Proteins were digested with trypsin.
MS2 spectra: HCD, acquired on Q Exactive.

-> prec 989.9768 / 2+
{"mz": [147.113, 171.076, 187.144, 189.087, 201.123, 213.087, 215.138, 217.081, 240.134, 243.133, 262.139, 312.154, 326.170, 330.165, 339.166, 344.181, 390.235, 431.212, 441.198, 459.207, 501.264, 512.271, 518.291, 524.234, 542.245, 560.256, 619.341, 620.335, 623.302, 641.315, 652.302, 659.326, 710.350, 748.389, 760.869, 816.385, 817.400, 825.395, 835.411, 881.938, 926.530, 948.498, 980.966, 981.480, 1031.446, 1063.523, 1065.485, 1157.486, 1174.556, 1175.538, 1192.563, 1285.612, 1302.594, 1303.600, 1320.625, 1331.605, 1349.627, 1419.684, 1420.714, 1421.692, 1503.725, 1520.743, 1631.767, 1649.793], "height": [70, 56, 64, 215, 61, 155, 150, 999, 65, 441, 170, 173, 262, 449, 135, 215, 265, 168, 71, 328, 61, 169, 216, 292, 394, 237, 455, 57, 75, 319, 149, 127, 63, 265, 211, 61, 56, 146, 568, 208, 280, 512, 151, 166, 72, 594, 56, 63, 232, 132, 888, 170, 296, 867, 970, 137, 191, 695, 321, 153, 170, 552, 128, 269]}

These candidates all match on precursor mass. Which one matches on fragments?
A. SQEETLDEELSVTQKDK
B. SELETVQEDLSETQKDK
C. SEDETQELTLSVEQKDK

B, namely SELETVQEDLSETQKDK.

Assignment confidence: confident, 99%
Peaks accounted for:
217.081 b2
1320.625 y11
1192.563 y10
1303.600 y11-NH3
1419.684 y12
1063.523 y9
835.411 y7
1520.743 y13
948.498 y8
619.341 y5
330.165 b3
243.133 int. EL
542.245 b5-H2O
459.207 b4
641.315 b6-H2O
1649.793 y14
748.389 y6
390.235 y3
326.170 int. LET-H2O
560.256 b5
1174.556 y10-H2O
518.291 y4
189.087 a2
344.181 int. LET
760.869 y13++
881.938 y15++
312.154 b3-H2O
262.139 y2
1503.725 y13-NH3
431.212 a4
980.966 prec-H2O++
215.138 int. EL-CO
652.302 y11-NH3++
825.395 y14++
1175.538 y10-NH3
1631.767 y14-H2O
659.326 b6
1031.446 b9
441.198 b4-H2O
147.113 y1
710.350 y12++
201.123 int. TV
816.385 y14-H2O++
501.264 y4-NH3
817.400 y7-H2O